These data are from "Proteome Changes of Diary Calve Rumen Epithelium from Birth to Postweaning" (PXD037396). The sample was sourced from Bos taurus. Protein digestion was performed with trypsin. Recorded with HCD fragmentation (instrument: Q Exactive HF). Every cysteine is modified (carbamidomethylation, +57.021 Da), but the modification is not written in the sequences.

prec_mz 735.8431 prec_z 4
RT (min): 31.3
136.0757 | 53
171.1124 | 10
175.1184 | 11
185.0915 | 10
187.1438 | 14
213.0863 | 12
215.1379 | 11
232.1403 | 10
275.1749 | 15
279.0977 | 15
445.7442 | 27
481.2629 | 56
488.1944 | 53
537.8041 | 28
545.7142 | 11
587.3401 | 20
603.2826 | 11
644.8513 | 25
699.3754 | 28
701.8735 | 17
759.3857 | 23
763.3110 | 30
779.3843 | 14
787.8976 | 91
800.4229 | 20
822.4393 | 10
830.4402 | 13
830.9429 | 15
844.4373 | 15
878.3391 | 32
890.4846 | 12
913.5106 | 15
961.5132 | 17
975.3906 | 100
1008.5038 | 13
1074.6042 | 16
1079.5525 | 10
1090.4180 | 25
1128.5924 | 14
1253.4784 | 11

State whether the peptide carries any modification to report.
No reportable modification.

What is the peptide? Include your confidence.
ALVRPSEHAIVDNDGLYDPDCDQQGR (almost certain)

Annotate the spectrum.
y1 = 175.1184; y2 = 232.1403; y5 = 603.2826; y6 = 763.3110; y7 = 878.3391; y8 = 975.3906; y8 2+ = 488.1944; y9 = 1090.4180; y9 2+ = 545.7142; y10 = 1253.4784; b8 = 890.4846; b8 2+ = 445.7442; b9 = 961.5132; b9 2+ = 481.2629; b10 = 1074.6042; b10 2+ = 537.8041; b11 2+ = 587.3401; b12 2+ = 644.8513; b13 2+ = 701.8735; b14 2+ = 759.3857; b15 2+ = 787.8976; b16 2+ = 844.4373; b15-NH3 2+ = 779.3843; internal GL = 171.1124; internal PS = 185.0915; internal DP = 213.0863; internal YD = 279.0977; Y immonium = 136.0757
Likely also present: TLESQLTPQAVER [z=2] - b2 = 215.1379; y6 = 699.3754; y7 = 800.4229; y8 = 913.5106; y10 = 1128.5924